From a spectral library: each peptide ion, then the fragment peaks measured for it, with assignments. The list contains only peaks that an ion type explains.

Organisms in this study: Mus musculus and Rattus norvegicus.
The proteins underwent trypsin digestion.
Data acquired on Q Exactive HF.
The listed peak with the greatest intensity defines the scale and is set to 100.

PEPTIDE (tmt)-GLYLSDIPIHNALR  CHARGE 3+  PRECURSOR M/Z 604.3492
mz=110.071, abundance=44, id=imm. H
mz=136.075, abundance=15, id=imm. Y
mz=158.091, abundance=9, id=y1-NH3
mz=175.118, abundance=18, id=y1
mz=230.169, abundance=36, id=cleaved tag
mz=251.149, abundance=5, id=internal-IH
mz=252.107, abundance=12, id=internal-HN
mz=259.195, abundance=7, id=a1
mz=287.190, abundance=26, id=b1
mz=305.673, abundance=18, id=y5²⁺
mz=323.144, abundance=6, id=internal-HNA
mz=348.201, abundance=5, id=internal-PIH
mz=372.278, abundance=26, id=a2
mz=400.273, abundance=42, id=b2
mz=410.740, abundance=32, id=y7²⁺
mz=456.253, abundance=5, id=y4-NH3
mz=467.282, abundance=8, id=y8²⁺
mz=473.280, abundance=20, id=y4
mz=535.342, abundance=18, id=a3
mz=563.336, abundance=55, id=b3
mz=593.312, abundance=5, id=y5-NH3
mz=610.338, abundance=33, id=y5
mz=676.420, abundance=15, id=b4
mz=723.422, abundance=14, id=y6
mz=745.441, abundance=6, id=b5-H2O
mz=763.449, abundance=7, id=b5
mz=820.474, abundance=74, id=y7
mz=878.477, abundance=100, id=b6
mz=933.555, abundance=4, id=y8
mz=991.562, abundance=13, id=b7
ID confidence: 0.99